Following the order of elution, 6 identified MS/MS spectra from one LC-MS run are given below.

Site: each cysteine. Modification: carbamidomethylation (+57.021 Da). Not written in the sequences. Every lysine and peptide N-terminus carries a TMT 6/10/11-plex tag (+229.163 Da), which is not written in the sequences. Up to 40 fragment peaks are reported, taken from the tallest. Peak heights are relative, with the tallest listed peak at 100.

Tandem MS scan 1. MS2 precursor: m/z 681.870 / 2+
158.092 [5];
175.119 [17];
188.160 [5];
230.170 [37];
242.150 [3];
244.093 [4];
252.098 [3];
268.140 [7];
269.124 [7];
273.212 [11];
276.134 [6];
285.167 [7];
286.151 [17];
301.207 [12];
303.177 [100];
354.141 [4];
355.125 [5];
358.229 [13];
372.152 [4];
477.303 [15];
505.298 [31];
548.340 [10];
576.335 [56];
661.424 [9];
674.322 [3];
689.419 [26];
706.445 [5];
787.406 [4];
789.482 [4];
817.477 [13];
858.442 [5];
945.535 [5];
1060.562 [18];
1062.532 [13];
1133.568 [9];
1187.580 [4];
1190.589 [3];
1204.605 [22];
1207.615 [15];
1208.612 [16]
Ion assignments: 175.12 y1 +R, 303.18 y2 +Q, 674.32 y5 +QQD, 787.41 y6 +L, 858.44 y7 +A, 1062.53 y9 +GF, 301.21 b1 +A, 358.23 b2 +G, 505.30 b3 +F, 576.34 b4 +A, 689.42 b5 +L, 817.48 b6 +Q, 945.54 b7 +Q, 1060.56 b8 +D, 158.09 y1-NH3, 285.17 y2-H2O, 286.15 y2-NH3, 273.21 a1, 477.30 a3, 548.34 a4, 661.42 a5, 789.48 a6, 242.15 internal-LQ, 244.09 internal-QD, 276.13 internal-GFA, 372.15 internal-QQD, 230.17 whole tag
Best hit: AGFALQQDQR
ID confidence: almost certain, 99%
Formula: C56[13C]4H96N17[15N]O18
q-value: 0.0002

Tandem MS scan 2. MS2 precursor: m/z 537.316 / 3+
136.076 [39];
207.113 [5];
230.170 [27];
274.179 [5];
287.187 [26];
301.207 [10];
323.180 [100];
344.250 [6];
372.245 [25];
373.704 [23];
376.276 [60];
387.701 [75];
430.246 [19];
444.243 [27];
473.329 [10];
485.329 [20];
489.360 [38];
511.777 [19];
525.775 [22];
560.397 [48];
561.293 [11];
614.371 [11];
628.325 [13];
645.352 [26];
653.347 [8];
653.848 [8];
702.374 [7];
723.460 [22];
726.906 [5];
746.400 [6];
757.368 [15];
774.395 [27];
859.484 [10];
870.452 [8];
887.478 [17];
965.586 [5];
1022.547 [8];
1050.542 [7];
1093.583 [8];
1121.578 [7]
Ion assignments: 376.28 y1 +K, 489.36 y2 +I, 560.40 y3 +A, 723.46 y4 +Y, 965.59 y6 +EL, 645.35 b4, 323.18 b4²⁺, 774.40 b5 +E, 387.70 b5²⁺, 887.48 b6 +L, 444.24 b6²⁺, 1050.54 b7 +Y, 525.78 b7²⁺, 1121.58 b8 +A, 561.29 b8²⁺, 628.33 b4-NH3, 757.37 b5-NH3, 870.45 b6-NH3, 746.40 a5, 859.48 a6, 1022.55 a7, 1093.58 a8, 136.08 Imm-Y, 230.17 whole tag
Best hit: RGSDELYAIK
ID confidence: almost certain, 99%
Formula: C66[13C]8H122N16[15N]2O21
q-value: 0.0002

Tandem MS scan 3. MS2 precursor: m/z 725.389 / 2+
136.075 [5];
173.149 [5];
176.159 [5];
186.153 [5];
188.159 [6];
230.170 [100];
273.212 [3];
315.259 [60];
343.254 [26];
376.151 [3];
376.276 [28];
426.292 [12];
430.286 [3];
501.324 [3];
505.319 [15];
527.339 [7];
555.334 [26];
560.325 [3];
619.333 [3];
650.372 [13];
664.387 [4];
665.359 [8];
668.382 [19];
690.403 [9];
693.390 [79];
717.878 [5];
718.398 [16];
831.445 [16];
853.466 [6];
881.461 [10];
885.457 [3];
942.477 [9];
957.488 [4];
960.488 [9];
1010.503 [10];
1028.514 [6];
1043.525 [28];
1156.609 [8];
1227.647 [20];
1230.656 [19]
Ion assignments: 376.28 y1 +K, 505.32 y2 +E, 668.38 y3 +Y, 831.45 y4 +Y, 960.49 y5 +E, 343.25 b1 +I, 619.33 b3 +M(+15.99)E, 650.37 y3-H2O, 942.48 y5-H2O, 1043.53 y6-CH4SO, 426.29 b2-CH4SO, 555.33 b3-CH4SO, 718.40 b4-CH4SO, 881.46 b5-CH4SO, 1010.50 b6-CH4SO, 315.26 a1, 693.39 prec-CH4SO²⁺, 136.08 Imm-Y, 230.17 whole tag
Best hit: IM(+15.99)EYYEK
ID confidence: almost certain, 99%
Formula: C61[13C]8H106N10[15N]2O19S
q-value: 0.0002

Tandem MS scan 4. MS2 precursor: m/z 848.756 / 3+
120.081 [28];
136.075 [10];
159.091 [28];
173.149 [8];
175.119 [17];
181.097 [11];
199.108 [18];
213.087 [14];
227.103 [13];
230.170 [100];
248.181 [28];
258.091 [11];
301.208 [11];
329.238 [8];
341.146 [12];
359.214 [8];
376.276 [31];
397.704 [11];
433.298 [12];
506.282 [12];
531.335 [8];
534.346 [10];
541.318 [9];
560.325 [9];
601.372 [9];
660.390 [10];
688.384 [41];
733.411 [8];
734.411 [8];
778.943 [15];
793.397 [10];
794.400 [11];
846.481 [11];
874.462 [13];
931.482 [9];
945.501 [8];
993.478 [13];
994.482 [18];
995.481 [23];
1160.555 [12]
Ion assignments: 175.12 y1 +R, 1160.56 y9, 560.33 b4, 688.38 b5 +Q, 874.46 b6 +W, 945.50 b7 +A, 660.39 a5, 341.15 internal-PEN, 159.09 Imm-W, 230.17 whole tag
Best hit: SVGSQWAVPENPCLINECVR
ID confidence: highly likely, 90%
Formula: C106[13C]4H175N30[15N]O34S2
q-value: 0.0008
Looks chimeric with: VTTM(+15.99)DAELEFAIQPNTTGK (3+, m/z 847.45): 376.28 y1, 433.30 y2, 531.34 b3, 534.35 y3, 793.40 b5, 993.48 b7

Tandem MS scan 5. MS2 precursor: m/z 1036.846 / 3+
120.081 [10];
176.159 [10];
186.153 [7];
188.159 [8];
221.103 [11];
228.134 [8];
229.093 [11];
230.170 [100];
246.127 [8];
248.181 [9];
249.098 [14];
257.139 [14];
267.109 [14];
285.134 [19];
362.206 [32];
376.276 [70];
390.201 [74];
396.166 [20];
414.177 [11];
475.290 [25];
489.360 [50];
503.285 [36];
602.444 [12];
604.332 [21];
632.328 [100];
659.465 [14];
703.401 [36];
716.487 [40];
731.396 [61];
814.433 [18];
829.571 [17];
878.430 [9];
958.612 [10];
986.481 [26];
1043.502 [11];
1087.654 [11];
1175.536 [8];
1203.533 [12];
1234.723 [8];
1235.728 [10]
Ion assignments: 376.28 y1 +K, 489.36 y2 +L, 602.44 y3 +I, 659.47 y4 +G, 716.49 y5 +G, 829.57 y6 +L, 958.61 y7 +E, 1087.65 y8 +E, 1234.72 y9 +F, 390.20 b1 +C, 503.29 b2 +I, 632.33 b3 +E, 731.40 b4 +V, 878.43 b5 +M(+15.99), 814.43 b5-CH4SO, 986.48 b7-CH4SO, 1043.50 b8-CH4SO, 1203.53 b9-CH4SO, 362.21 a1, 475.29 a2, 604.33 a3, 703.40 a4, 228.13 internal-LN, 229.09 internal-NN, 249.10 internal-EH-H2O, 257.14 internal-HF-CO, 267.11 internal-EH, 285.13 internal-HF, 396.17 internal-EHF-H2O, 414.18 internal-EHF, 120.08 Imm-F, 230.17 whole tag, 1235.73 y9 iso1
Best hit: CIEVM(+15.99)GDGCLNNEHFEELGGILK
ID confidence: almost certain, 99%
Formula: C127[13C]8H216N32[15N]2O43S3
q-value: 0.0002

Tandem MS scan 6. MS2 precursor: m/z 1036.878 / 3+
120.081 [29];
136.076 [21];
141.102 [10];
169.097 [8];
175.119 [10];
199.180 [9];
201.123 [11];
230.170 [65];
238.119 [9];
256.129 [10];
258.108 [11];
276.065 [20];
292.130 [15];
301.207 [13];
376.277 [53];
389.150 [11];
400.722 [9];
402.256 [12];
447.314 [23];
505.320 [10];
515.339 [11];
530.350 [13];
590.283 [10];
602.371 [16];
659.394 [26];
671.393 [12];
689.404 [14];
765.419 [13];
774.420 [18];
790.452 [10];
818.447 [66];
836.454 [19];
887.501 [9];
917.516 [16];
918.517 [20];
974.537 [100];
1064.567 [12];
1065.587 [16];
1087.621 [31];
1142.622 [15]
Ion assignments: 376.28 y1 +K, 447.31 y2 +A, 301.21 b1 +A, 402.26 b2 +T, 515.34 b3 +L, 602.37 b4 +S, 689.40 b5 +S, 818.45 b6 +E, 917.52 b7 +V, 974.54 b8 +G, 1087.62 b9 +I, 530.35 y3-CH4SO, 659.39 y4-CH4SO, 774.42 y5-CH4SO, 887.50 y6-CH4SO, 1142.62 y9-CH4SO, 671.39 b5-H2O, 790.45 a6, 141.10 internal-PA-CO, 169.10 internal-PA, 201.12 internal-LS, 238.12 internal-PAS-H2O, 256.13 internal-PAS, 276.07 internal-CD, 389.15 internal-ICD, 230.17 whole tag
Best hit: ATLSSEVGIIICDISNPASLDEM(+15.99)AK
ID confidence: highly likely, 90%
Formula: C127[13C]8H228N30[15N]2O46S2
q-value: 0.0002

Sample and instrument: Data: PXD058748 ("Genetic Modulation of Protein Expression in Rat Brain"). The sample originates from Rattus norvegicus. The sample: material: whole brain. Proteolysis: trypsin. Tandem mass spectra were obtained on Orbitrap Fusion by means of HCD fragmentation.